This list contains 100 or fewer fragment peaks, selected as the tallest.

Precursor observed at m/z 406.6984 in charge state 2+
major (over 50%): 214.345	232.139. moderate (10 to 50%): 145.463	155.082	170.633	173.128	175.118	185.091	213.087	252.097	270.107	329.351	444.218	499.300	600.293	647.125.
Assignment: DPGVPDGR - 99%
Mods: none
Calculated mass: 811.3824 Da
Precursor error: -0.2 ppm
Cleavages seen: 5 of 7
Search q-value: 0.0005
Protein match: Aspartate-semialdehyde dehydrogenase (asd, P9WNX5)
Residues: 308-315
Organism: Mycobacterium tuberculosis
Peak identities: y1 +R 175.118 | y2 +G 232.139 | y4 +PD 444.218 | b2 +DP 213.087 | b3 +G 270.107 | b3-H2O 252.097 | a2 185.091 | int. PG 155.082

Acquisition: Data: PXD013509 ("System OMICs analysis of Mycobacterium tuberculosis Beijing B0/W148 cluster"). Sample source (organism): Mycobacterium tuberculosis. Sample details: material: cells; medium: Middlebrook 7H9 with OADC; extract: whole-cell lysate, in-gel trypsin digest. Digestion enzyme: trypsin. Spectra were acquired on Q Exactive.